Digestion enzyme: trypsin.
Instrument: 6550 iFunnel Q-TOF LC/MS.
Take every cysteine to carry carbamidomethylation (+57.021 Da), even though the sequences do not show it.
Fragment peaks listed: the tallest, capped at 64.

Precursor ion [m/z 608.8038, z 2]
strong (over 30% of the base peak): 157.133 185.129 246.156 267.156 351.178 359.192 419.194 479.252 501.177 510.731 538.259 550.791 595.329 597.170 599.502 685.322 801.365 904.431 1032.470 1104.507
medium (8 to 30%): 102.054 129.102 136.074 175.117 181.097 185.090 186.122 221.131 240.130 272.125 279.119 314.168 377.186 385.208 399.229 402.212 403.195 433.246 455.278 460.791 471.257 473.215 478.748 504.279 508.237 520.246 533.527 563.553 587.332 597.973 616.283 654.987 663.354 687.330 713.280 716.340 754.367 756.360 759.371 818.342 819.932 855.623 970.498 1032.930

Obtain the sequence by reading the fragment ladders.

The precursor at m/z 608.8038, charge 2+, has a neutral mass of 1215.593 Da.

y series, read from the C-terminus, beginning at water plus a proton (19.018):
y1 175.117: +156.099 = R
y2 246.156: +71.039 = A
y4 538.259: +292.103 = possibly E + Y
y5 685.322: +147.063 = F
y6 756.360: +71.038 = A
y8 1032.470: +276.110 = possibly E + F
From the last y ion to the whole peptide (MH+): 184.13 = possibly A + L/I

Beginning at a proton (1.007), read the b ions from the N-terminus:
b2 185.129: +184.122 = possibly A + L/I
b3 314.168: +129.039 = E

Between the cleavages of b 314.168 and y 756.360, by the precursor mass: 147.08 = F

Result: [184.122 Da]EFAF[292.103 Da]AR, incomplete where a mass is shown.

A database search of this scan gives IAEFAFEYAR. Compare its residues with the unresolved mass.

The gap of 184.122 is IA, calculated 184.121.
The gap of 292.103 is EY, calculated 292.106.
Peptide mass: 1215.592 Da (calculated).

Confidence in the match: 0.99
Fragment ions:
m/z 175.117: y1
m/z 246.156: y2
m/z 538.259: y4
m/z 685.322: y5
m/z 756.360: y6
m/z 1032.470: y8
m/z 185.129: b2
m/z 314.168: b3
m/z 520.246: y4-H2O
m/z 157.133: a2
m/z 102.054: E immonium
m/z 136.074: Y immonium